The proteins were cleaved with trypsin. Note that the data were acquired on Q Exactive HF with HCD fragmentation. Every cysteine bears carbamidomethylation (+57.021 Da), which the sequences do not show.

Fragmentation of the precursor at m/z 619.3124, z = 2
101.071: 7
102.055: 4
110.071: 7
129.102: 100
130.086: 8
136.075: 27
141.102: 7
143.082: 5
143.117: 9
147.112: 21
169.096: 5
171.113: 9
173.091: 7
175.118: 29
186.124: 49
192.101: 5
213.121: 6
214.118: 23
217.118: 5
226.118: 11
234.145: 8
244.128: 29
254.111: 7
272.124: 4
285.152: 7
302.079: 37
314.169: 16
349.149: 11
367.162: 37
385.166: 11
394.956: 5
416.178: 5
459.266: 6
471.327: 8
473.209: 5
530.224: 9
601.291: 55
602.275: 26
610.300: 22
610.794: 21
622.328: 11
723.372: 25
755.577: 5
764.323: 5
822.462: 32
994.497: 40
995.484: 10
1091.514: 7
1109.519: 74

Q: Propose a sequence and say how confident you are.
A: KN(deam)GDVTYGLNR, probability 99%

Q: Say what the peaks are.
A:
immonium Y: 136.075
y(1): 175.118
b(2)-H2O: 226.118
b(2): 244.128
GDV internal: 272.124
GLN internal: 285.152
b(4): 416.178
y(4): 459.266
p-H2O^2+: 610.300
p-NH3^2+: 610.794
y(5): 622.328
y(6): 723.372
y(9): 994.497
y(10)-H2O: 1091.514
y(10): 1109.519

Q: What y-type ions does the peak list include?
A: y1, y4, y5, y6, y9 and y10.